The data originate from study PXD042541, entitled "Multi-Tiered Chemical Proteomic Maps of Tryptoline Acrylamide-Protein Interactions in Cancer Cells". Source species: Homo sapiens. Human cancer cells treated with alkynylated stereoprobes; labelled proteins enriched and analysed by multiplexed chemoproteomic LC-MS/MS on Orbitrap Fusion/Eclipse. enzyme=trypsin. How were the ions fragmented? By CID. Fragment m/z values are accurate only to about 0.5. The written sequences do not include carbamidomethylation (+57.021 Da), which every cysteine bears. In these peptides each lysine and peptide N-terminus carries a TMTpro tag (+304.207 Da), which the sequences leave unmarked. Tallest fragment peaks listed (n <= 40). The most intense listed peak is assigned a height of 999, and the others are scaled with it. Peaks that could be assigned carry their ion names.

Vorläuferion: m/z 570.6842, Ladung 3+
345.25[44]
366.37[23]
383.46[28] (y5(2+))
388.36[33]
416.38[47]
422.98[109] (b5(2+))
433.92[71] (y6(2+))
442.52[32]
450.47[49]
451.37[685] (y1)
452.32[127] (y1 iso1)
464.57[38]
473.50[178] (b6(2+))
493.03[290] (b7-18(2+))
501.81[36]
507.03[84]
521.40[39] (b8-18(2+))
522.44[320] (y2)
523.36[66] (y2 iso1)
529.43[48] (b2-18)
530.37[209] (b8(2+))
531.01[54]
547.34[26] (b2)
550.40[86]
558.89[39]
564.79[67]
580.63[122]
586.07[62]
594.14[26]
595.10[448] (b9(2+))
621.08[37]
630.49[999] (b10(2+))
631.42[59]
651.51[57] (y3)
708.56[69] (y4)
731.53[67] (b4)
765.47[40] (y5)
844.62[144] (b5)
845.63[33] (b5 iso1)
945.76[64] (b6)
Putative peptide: LELALTGGEAK
Confidence: confident
Not ruled out: none in contention
Chemical formula: C64[13C]14H134N14[15N]4O23; Precursor error: +5.1 ppm; Intensity explained: 81%; Bond coverage: 8 of 10; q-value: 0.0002; Species: Homo sapiens; Observed mass: 1709.031 Da